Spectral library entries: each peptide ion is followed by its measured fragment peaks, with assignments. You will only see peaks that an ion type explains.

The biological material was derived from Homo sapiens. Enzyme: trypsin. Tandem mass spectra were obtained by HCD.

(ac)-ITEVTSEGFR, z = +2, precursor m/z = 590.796
128.107 (999) a1; 175.119 (194) y1; 229.154 (238) a2; 231.097 (82) internal TE; 239.139 (404) b2-H2O; 257.149 (111) b2;
330.165 (51) internal TEV; 361.199 (36) y3-H2O; 362.183 (49) y3-NH3; 368.181 (235) b3-H2O; 379.209 (160) y3; 386.192 (65) b3;
491.225 (63) y4-NH3; 578.257 (52) y5-NH3; 595.282 (221) y5; 696.331 (699) y6; 795.399 (543) y7; 906.432 (94) y8-H2O;
924.442 (870) y8; 1007.486 (50) y9-H2O; 1025.490 (626) y9
Match probability: 99%

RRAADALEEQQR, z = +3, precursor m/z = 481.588
112.087 (102) Imm-R-NH3; 158.093 (173) y1-NH3; 175.119 (903) y1; 185.129 (90) internal AL; 285.660 (315) b5++; 286.155 (165) y2-NH3;
303.179 (145) y2; 414.209 (93) y3-NH3; 431.237 (269) y3; 553.286 (374) b5-NH3; 560.280 (486) y4; 624.323 (458) b6-NH3;
671.312 (130) y5-H2O; 737.406 (145) b7-NH3; 802.409 (178) y6; 873.444 (999) y7
Match probability: 99%

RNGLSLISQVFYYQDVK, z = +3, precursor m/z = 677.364
120.082 (387) Imm-F; 129.103 (120) y1-H2O; 130.087 (81) y1-NH3; 136.076 (446) Imm-Y; 147.113 (107) y1; 201.124 (75) internal LS;
216.099 (341) internal SQ; 246.183 (115) y2; 292.131 (114) internal YQ; 329.185 (60) internal ISQ; 361.209 (64) y3; 377.730 (85) b7++;
407.158 (133) internal YQD; 528.292 (139) b5; 613.382 (246) a6; 641.376 (999) b6; 652.334 (361) y5; 726.468 (120) a7;
754.463 (329) b7; 815.395 (376) y6; 962.464 (425) y7; 969.550 (236) b9
Match probability: 99%

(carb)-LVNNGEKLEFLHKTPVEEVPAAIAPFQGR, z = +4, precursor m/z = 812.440
120.080 (82) Imm-F; 129.102 (352) a1; 141.102 (156) internal PA-CO; 157.097 (141) b1; 169.097 (310) internal PA; 169.133 (93) internal PV-CO;
175.119 (92) y1; 197.128 (59) internal PV; 240.134 (399) internal PAA; 256.165 (76) b2; 268.165 (68) internal VPA; 302.663 (154) y5++;
326.169 (54) internal PVE; 353.217 (108) internal PAAI; 424.254 (72) internal PAAIA; 455.213 (95) internal PVEE; 507.266 (70) y4; 514.286 (218) y10++;
587.292 (63) y5-NH3; 604.318 (999) y5; 675.355 (654) y6; 740.721 (54) b19+++; 783.424 (73) b13++; 788.439 (369) y7;
833.943 (50) b14++; 859.477 (380) y8; 930.513 (249) y9; 1027.565 (755) y10; 1052.537 (78) b18-NH3++; 1061.050 (126) b18++;
1102.080 (75) b19-NH3++; 1110.583 (173) b19++
Match probability: 99%

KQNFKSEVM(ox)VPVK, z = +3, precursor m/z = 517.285
120.081 (98) b2-H2O++; 129.102 (999) y1-H2O; 130.086 (317) y1-NH3; 147.113 (460) y1; 240.134 (348) b2-NH3; 343.234 (501) y3;
442.302 (109) y4; 452.742 (109) y8++; 495.951 (182) precursor-CH4SO+++; 496.286 (234) precursor-CH4SO+++ isotope; 501.245 (140) b4-NH3; 511.611 (371) precursor-NH3+++;
554.780 (92) b9++; 572.311 (87) y5-NH3; 589.337 (193) y5; 590.325 (112) y10++; 604.311 (240) b10++; 624.406 (94) y6-CH4SO;
646.369 (125) b5; 647.350 (168) y11++; 652.840 (111) b11++; 688.406 (221) y6; 702.372 (171) b12++; 702.869 (230) y12-NH3++;
711.377 (133) y12++; 817.448 (110) y7; 840.484 (122) y8-CH4SO; 904.480 (398) y8
Match probability: 99%

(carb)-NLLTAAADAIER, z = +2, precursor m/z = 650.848
130.061 (40) a1; 158.056 (836) b1; 175.119 (257) y1; 187.144 (26) internal LT-CO; 199.181 (57) internal LL-CO; 215.139 (65) internal LT;
226.119 (74) internal TAA-H2O; 227.176 (54) internal LL; 243.145 (185) a2; 244.130 (42) internal TAA; 258.109 (73) internal AAD; 271.140 (998) b2;
287.135 (73) y2-NH3; 304.163 (54) y2; 329.147 (85) internal AAAD; 384.224 (149) b3; 400.220 (29) y3-NH3; 417.247 (55) y3;
450.236 (55) y9-H2O++; 467.263 (156) b4-H2O; 488.282 (464) y4; 538.300 (110) b5-H2O; 586.289 (29) y5-NH3; 603.309 (164) y5;
674.346 (230) y6; 745.384 (397) y7; 816.421 (486) y8; 917.468 (999) y9; 1030.552 (269) y10
Match probability: 99%